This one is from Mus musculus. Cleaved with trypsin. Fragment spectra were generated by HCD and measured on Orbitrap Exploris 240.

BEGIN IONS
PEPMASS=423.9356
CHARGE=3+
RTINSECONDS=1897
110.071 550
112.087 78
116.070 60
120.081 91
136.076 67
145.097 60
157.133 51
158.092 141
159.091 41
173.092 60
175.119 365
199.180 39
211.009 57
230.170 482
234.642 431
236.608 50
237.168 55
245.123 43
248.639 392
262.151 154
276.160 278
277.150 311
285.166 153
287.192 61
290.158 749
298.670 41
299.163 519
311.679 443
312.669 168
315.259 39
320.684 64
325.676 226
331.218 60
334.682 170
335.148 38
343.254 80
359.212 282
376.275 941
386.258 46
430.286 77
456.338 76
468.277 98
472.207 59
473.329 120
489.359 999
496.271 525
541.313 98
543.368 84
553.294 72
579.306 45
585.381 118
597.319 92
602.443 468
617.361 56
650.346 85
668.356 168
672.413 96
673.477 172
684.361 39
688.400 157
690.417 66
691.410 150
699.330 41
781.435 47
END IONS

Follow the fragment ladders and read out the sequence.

The precursor ion (m/z 423.9356, charge 3+) has a neutral mass of 1268.785 Da.

We read the y series from the C-terminus, starting from water plus a proton (19.018):
y1 376.275: +357.257 = K(+229.16)
y2 489.359: +113.084 = L/I
y3 602.443: +113.084 = L/I
y4 673.477: +71.034 = A
Step from the final y ion to the whole peptide (MH+): 596.32 = a gap, not read here

b ions read from the N-terminal end; the starting point is a proton (1.007):
b1 359.212: +358.205 = E with the terminal +229.16
b2 496.271: +137.059 = H
b3 597.319: +101.048 = T
b4 668.356: +71.037 = A
b5 781.435: +113.079 = L/I
From the final b ion to the full peptide (MH+, water subtracted): 470.35 = possibly K(+229.16) + L/I

Matched peptide: (+229.16)-EHTALLK(+229.16). Calculated mass: 1268.786 Da. The steps do not tell L from I, so the letters chosen there are not shown by the ladders.

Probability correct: 99%
Peak labels: 489.36 [y2] | 376.28 [y1] | 290.16 [b3-H2O 2+] | 110.07 [imm(H)] | 496.27 [b2] | 299.16 [b3 2+] | 230.17 [intact tag] | 602.44 [y3] | 248.64 [b2 2+] | 359.21 [b1] | 325.68 [b4-H2O 2+] | 673.48 [y4] | 334.68 [b4 2+] | 668.36 [b4] | 468.28 [a2] | 597.32 [b3] | 650.35 [b4-H2O] | 145.10 [int TA-CO] | 173.09 [int TA] | 331.22 [a1] | 781.44 [b5] | 579.31 [b3-H2O]